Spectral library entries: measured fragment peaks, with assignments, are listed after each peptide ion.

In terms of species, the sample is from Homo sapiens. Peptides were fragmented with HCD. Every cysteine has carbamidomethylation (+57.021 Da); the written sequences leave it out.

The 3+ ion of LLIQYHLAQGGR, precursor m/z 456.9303
(101.0713 129) = immonium Q
(102.0551 96)
(110.0714 343) = immonium H
(120.0807 661)
(129.0659 120)
(129.1021 397)
(131.1175 142)
(136.0756 122) = immonium Y
(147.1127 65)
(157.0972 82)
(159.0906 57)
(173.1281 144)
(175.1186 204) = y(1)
(180.1052 72)
(183.1488 85)
(185.1646 195)
(197.1279 95)
(199.1801 999) = a(2)
(200.1383 62)
(225.1231 98)
(227.1748 303) = b(2)
(228.1692 86)
(240.0972 128)
(242.1492 267) = int IQ
(251.1500 79) = int HL
(264.1336 76)
(273.1343 55) = int YH-CO
(285.1329 67)
(289.1610 101) = y(3)
(301.1288 129) = int YH
(326.6774 64)
(339.1657 89)
(355.2320 57) = int LIQ
(359.2025 453)
(369.7027 288) = y(7)(2+)
(398.2400 162)
(406.7086 207)
(412.1600 77)
(416.2254 59)
(417.2195 105) = y(4)
(431.7453 84)
(451.2347 187) = y(8)(2+)
(472.2880 69)
(475.2638 61)
(488.2566 459) = y(5)
(506.2579 239)
(506.7523 310) = y(9)-NH3(2+)
(514.2774 57)
(515.2652 107) = y(9)(2+)
(529.2760 72)
(542.2708 55) = int IQYH
(571.8064 334) = y(10)(2+)
(601.3403 502) = y(6)
(628.3439 77) = y(11)(2+)
(628.4183 58)
(652.3477 77)
(655.3544 55)
(700.3964 117)
(703.3713 126)
(738.3998 356) = y(7)
(766.4055 86)
(863.4908 57)
(901.4622 468) = y(8)
(1029.5143 92) = y(9)
ID confidence: very strong

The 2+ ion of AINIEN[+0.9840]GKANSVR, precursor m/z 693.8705
(101.0711 68)
(102.0550 102) = immonium E
(110.0713 273)
(129.1020 390)
(130.0650 70)
(130.0862 58)
(136.0614 59)
(136.0751 71)
(147.1125 112)
(157.1331 519) = a(2)
(159.0913 94)
(175.1184 176) = y(1)
(185.1280 458) = b(2)
(187.0707 50)
(197.1277 27)
(200.1387 388) = int KA
(201.1232 41)
(209.0733 47)
(225.0982 52)
(228.1334 345) = int IN
(234.1436 48)
(243.1332 44) = int IE
(254.1490 46)
(256.1285 67)
(299.1707 999) = b(3)
(321.1768 99)
(350.1507 67)
(357.1756 92) = int NIE
(361.2175 49) = y(3)
(378.1463 89)
(384.2587 154) = a(4)
(412.2532 144) = b(4)
(423.7226 87) = y(8)(2+)
(428.2134 61)
(475.2604 48) = y(4)
(479.2390 67) = y(9)-H2O(2+)
(488.2437 81) = y(9)(2+)
(544.7867 139) = y(10)(2+)
(546.3014 170) = y(5)
(584.2937 64)
(592.7986 42) = y(11)-H2O(2+)
(593.2959 75) = y(11)-NH3(2+)
(601.8080 351) = y(11)(2+)
(630.3167 112)
(637.3093 51)
(658.3409 62)
(662.0002 85)
(662.3377 54)
(665.4016 49)
(665.6429 57)
(665.8947 50)
(674.3860 47) = y(6)
(684.8494 56)
(685.3499 73) = precursor-NH3(2+)
(731.4142 482) = y(7)
(828.4223 53) = y(8)-H2O
(829.4104 63) = y(8)-NH3
(846.4403 810) = y(8)
(878.4117 69)
(957.4682 110) = y(9)-H2O
(975.4822 885) = y(9)
(1088.5675 213) = y(10)
(1185.5696 63)
(1202.6095 212) = y(11)
ID confidence: very strong

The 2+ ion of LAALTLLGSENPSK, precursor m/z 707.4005
(120.0808 16)
(129.1019 37) = y(1)-H2O
(147.1122 24) = y(1)
(157.1331 178) = a(2)
(185.1281 376) = b(2)
(187.1433 40) = int LT-CO
(197.1274 18) = int LT-H2O
(199.1801 24) = int LL-CO
(211.1432 50)
(215.1380 51) = int LT
(227.1743 19) = int LL
(228.1337 42)
(234.1436 45) = y(2)
(256.1652 540) = b(3)
(268.1642 53) = int ALT-H2O
(284.0072 20)
(286.1752 70) = int ALT
(298.2114 37)
(310.2126 75) = int LTL-H2O
(312.1899 19)
(313.0237 55)
(313.1853 41) = y(3)-H2O
(324.2263 20)
(328.2209 37) = int LTL
(331.1971 324) = y(3)
(339.2023 159)
(341.2540 100) = a(4)
(357.2118 89) = int AALT
(369.2486 90) = b(4)
(381.2470 110)
(399.2596 62) = int ALTL
(424.2913 37)
(425.2749 49)
(428.2133 18) = y(4)-NH3
(442.3001 42) = a(5)
(445.2400 143) = y(4)
(452.2853 267) = b(5)-H2O
(470.2953 160) = b(5)
(494.3312 69)
(512.3439 49)
(520.3481 38)
(538.3604 41)
(555.3841 42) = a(6)
(565.3706 207) = b(6)-H2O
(574.2794 56) = y(5)
(583.3806 141) = b(6)
(606.3339 16) = y(12)-H2O(2+)
(657.8555 60)
(661.3109 159) = y(6)
(678.4538 64) = b(7)-H2O
(698.8906 40) = precursor-NH3(2+)
(700.3182 20) = y(7)-H2O
(701.3132 22) = y(7)-NH3
(718.3345 999) = y(7)
(813.4043 19) = y(8)-H2O
(831.4188 634) = y(8)
(849.4370 36)
(944.5026 397) = y(9)
(946.4883 22)
(1027.5326 22) = y(10)-H2O
(1045.5498 554) = y(10)
(1072.4176 16)
(1158.6414 112) = y(11)
(1229.6650 106) = y(12)
ID confidence: very strong

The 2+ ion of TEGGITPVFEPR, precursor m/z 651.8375
(110.0715 34)
(136.0756 55)
(140.0704 62)
(168.0654 52)
(175.1189 25) = y(1)
(185.0921 65)
(197.1275 14) = int PV
(203.1024 441) = a(2)
(213.0862 27) = b(2)-H2O
(215.1391 37) = int IT
(216.0972 14)
(223.1070 22)
(223.1553 32)
(228.1339 35) = int GGI
(231.0973 327) = b(2)
(251.1499 67)
(255.1437 29) = y(2)-NH3
(267.1159 103)
(270.1073 37) = b(3)-H2O
(272.1715 317) = y(2)
(288.1186 69) = b(3)
(299.1601 27)
(310.1740 21)
(311.1708 86)
(327.1287 75) = b(4)-H2O
(329.1816 125) = int GGIT
(345.1400 179) = b(4)
(346.1768 25)
(347.1813 34)
(357.1767 14) = int EGGI
(372.7033 63) = y(6)(2+)
(384.7183 48)
(401.2126 42) = y(3)
(410.1656 21)
(412.2172 32)
(422.2019 35)
(423.2280 32) = y(7)(2+)
(428.1763 55)
(430.2296 133) = a(5)
(440.2139 104) = b(5)-H2O
(458.2255 65) = b(5)
(473.2386 24) = int PVFE
(493.2551 53)
(497.2372 23)
(510.2783 74)
(523.2509 81)
(531.2748 39) = a(6)
(541.2614 59) = b(6)-H2O
(548.2823 86) = y(4)
(559.2713 33) = b(6)
(570.3269 14)
(647.3530 41) = y(5)
(727.3777 23) = y(6)-NH3
(744.4022 999) = y(6)
(768.4269 150)
(801.4239 105)
(804.3928 34)
(827.4406 14) = y(7)-H2O
(845.4500 656) = y(7)
(917.4884 13)
(958.5362 99) = y(8)
(1015.5558 95) = y(9)
(1018.5244 26)
(1072.5773 644) = y(10)
ID confidence: very strong

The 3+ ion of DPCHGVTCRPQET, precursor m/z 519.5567
(102.0550 430) = y(1)-H2O
(110.0712 276) = immonium H
(120.0654 999) = y(1)
(129.1019 106)
(133.0426 160) = immonium C(cam)
(143.1174 104)
(167.0808 88)
(171.1124 97)
(185.0915 350) = a(2)
(213.0858 312) = b(2)
(226.1178 146) = int PQ
(231.0968 508) = y(2)-H2O
(258.0889 141) = int PC
(262.1250 284)
(281.1147 198)
(298.0958 184) = int CH
(299.0616 102)
(302.1195 142)
(319.6383 849)
(333.6357 116) = b(6)(2+)
(338.0795 90)
(355.1599 105) = int PQE
(373.1167 108) = b(3)
(384.1582 83) = b(7)(2+)
(395.1488 85) = int PCH
(427.5237 98)
(452.1682 82) = int PCHG
(462.2086 240)
(468.7264 122)
(475.2098 91)
(482.1829 93) = a(4)
(484.7117 149)
(491.2345 100)
(510.1747 90) = b(4)
(533.2433 134)
(542.2301 177) = b(9)(2+)
(551.2391 119) = int PCHGV
(567.1959 173) = b(5)
(583.2709 108)
(588.2866 136)
(597.2669 407)
(599.2650 83)
(613.2585 97)
(615.3019 82)
(630.3203 98) = y(5)
(640.7815 88)
(643.2957 185)
(644.8331 159)
(647.7902 162)
(654.7799 369) = b(11)(2+)
(661.7877 249)
(666.2633 199) = b(6)
(671.2903 105)
(694.3676 151)
(705.3036 118)
(719.3008 159) = b(12)(2+)
(772.3348 207) = y(6)-H2O
(773.3279 140) = y(6)-NH3
(790.3491 277) = y(6)
(799.3856 123)
(874.3725 105) = y(7)-NH3
(891.3961 351) = y(7)
(900.4335 86)
(928.4283 121)
ID confidence: very strong

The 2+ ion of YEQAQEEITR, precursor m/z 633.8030
(101.0712 349) = immonium Q
(102.0553 87) = immonium E
(104.0531 107)
(110.0714 104)
(120.0807 49)
(127.0866 225)
(129.0658 50)
(129.1021 447)
(130.0863 60)
(136.0755 944) = immonium Y
(147.1126 165)
(155.0814 64)
(175.0897 202)
(175.1186 228) = y(1)
(189.0690 102)
(193.0638 101)
(200.1026 88) = int QA
(201.1227 57)
(202.0860 88)
(203.0844 159)
(216.1333 52)
(217.1365 86)
(234.1446 82)
(240.0975 90) = int EQ-H2O
(243.1336 47) = int EI
(245.1314 213)
(258.1078 73) = int EQ
(258.1441 106)
(260.1060 534)
(265.1179 690) = a(2)
(276.1650 214) = y(2)
(279.0967 49)
(288.1375 76)
(293.1125 314) = b(2)
(300.1547 51)
(311.1347 136)
(315.1479 209)
(356.1254 72)
(358.2143 80)
(359.1742 66)
(363.1508 95)
(372.2228 49) = y(3)-NH3
(389.2453 263)
(391.1441 86)
(414.2161 61)
(421.1707 165) = b(3)
(478.7432 280) = y(8)-H2O(2+)
(492.2101 53) = b(4)
(518.2932 234) = y(4)
(615.2800 69)
(616.3004 53)
(647.3348 311) = y(5)
(719.3398 164)
(758.3633 164) = y(6)-NH3
(759.3502 72)
(775.3933 410) = y(6)
(776.3648 999)
(846.4296 655) = y(7)
(875.4312 457)
(956.4793 83) = y(8)-H2O
(957.4647 214) = y(8)-NH3
(974.4885 523) = y(8)
(1063.4924 197)
(1103.5304 82) = y(9)
ID confidence: very strong